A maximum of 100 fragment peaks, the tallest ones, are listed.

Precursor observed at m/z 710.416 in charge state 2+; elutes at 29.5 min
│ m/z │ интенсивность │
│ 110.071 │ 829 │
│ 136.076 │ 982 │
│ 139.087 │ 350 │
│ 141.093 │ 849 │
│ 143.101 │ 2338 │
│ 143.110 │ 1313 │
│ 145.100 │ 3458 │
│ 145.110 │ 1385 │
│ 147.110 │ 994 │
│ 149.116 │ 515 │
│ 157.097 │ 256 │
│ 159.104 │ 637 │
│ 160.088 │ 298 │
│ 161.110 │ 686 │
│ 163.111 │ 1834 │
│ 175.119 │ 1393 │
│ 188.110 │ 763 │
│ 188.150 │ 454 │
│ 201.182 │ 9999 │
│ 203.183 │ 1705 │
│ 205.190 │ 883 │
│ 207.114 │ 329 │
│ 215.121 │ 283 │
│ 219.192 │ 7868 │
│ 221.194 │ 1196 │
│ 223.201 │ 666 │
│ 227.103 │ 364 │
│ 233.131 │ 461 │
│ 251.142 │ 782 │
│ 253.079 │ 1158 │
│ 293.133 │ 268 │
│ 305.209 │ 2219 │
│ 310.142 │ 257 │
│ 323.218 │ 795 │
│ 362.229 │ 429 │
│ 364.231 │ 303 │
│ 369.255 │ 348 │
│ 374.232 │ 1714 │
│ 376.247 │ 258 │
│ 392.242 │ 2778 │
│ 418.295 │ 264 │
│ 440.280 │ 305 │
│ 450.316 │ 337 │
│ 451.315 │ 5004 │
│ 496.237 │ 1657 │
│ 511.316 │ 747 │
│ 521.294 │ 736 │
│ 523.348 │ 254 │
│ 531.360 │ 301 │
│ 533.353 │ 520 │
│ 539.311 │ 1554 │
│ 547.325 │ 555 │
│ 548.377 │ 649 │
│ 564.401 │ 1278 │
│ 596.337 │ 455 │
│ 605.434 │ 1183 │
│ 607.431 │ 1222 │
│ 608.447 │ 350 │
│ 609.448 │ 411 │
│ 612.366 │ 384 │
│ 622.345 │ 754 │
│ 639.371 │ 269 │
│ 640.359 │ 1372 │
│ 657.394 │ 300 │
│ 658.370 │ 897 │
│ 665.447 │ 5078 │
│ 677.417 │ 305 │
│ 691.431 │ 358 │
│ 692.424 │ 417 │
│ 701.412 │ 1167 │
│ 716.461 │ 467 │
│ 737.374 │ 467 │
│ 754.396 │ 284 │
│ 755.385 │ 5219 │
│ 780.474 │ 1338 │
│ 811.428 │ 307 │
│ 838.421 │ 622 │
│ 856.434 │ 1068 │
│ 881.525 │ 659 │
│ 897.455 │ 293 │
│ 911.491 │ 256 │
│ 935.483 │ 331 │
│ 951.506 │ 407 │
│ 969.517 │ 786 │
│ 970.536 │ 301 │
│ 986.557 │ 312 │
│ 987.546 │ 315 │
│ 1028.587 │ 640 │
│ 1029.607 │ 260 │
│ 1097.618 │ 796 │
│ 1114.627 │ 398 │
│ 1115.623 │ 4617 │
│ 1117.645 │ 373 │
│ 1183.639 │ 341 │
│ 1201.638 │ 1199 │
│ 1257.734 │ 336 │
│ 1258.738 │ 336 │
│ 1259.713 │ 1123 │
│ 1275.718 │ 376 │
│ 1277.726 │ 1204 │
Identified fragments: 392.242 b1, 451.315 y1, 511.316 a2, 539.311 b2, 564.401 y2, 612.366 a3, 622.345 b3-H2O, 640.359 b3, 665.447 y3, 701.412 prec-H2O²⁺, 737.374 b4-H2O, 755.385 b4, 780.474 y4, 838.421 b5-H2O, 856.434 b5, 881.525 y5, 951.506 b6-H2O, 969.517 b6, 1028.587 y6
Likeliest peptide: [+304.2054]-SFTN[+0.9840]TIK[+304.2054], probability 99%
Modified residues: an iTRAQ 8-plex tag on the N-terminus, deamidation on N4 and an iTRAQ 8-plex tag on K7
Molecular formula: C50[13C]14H106N14[15N]2O19
Calculated monoisotopic mass: 1418.8231 Da
Cleavages seen: 6 of 6
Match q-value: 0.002
Observed mass: 1418.817 Da
Order not shown by the fragments: none

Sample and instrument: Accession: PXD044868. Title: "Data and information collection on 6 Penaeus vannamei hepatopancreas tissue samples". The sample was obtained from Penaeus vannamei. The sample: material: hepatopancreas; treatment: white spot syndrome virus infection; time: 12 h post infection. The digesting enzyme was trypsin. The mass spectrometer was Q Exactive HF.